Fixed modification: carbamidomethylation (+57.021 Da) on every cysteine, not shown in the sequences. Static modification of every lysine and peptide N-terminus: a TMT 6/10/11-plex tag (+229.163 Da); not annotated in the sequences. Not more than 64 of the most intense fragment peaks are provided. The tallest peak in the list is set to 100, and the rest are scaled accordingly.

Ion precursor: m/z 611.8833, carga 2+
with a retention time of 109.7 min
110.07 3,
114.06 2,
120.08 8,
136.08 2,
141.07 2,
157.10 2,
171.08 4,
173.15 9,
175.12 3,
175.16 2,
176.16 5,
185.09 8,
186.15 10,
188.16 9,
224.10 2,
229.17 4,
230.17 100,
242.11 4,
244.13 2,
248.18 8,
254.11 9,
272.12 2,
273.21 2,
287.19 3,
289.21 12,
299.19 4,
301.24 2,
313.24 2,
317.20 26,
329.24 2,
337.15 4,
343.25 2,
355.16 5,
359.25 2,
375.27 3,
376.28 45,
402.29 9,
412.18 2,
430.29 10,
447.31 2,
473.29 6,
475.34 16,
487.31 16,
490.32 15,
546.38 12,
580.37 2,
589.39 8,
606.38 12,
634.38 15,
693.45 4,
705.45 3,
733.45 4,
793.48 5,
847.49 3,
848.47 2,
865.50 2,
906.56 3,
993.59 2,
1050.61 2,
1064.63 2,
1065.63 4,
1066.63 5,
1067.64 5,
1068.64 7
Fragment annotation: [(376.28, "y1"), (490.32, "y2"), (589.39, "y3"), (793.48, "y5"), (906.56, "y6"), (317.20, "b1"), (430.29, "b2"), (487.31, "b3"), (634.38, "b4"), (733.45, "b5"), (847.49, "b6"), (359.25, "y1-NH3"), (473.29, "y2-NH3"), (289.21, "a1"), (402.29, "a2"), (606.38, "a4"), (705.45, "a5"), (120.08, "imm F"), (230.17, "tag ion")]
Call: SLGFVNK
Chance of being right: 99%
Modifications: only the fixed ones
Elemental formula: C51[13C]8H97N11[15N]2O14
Precursor error: +2.7 ppm
Share of listed intensity explained: 61%
Bond coverage: 6 of 6
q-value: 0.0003
Measured neutral mass: 1221.752 Da
Residues whose order the peaks leave open: none

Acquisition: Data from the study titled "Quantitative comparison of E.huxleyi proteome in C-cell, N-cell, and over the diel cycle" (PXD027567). The biological source of the sample is Emiliania huxleyi. For digestion, trypsin was used. Run on Q Exactive HF, fragmented with HCD.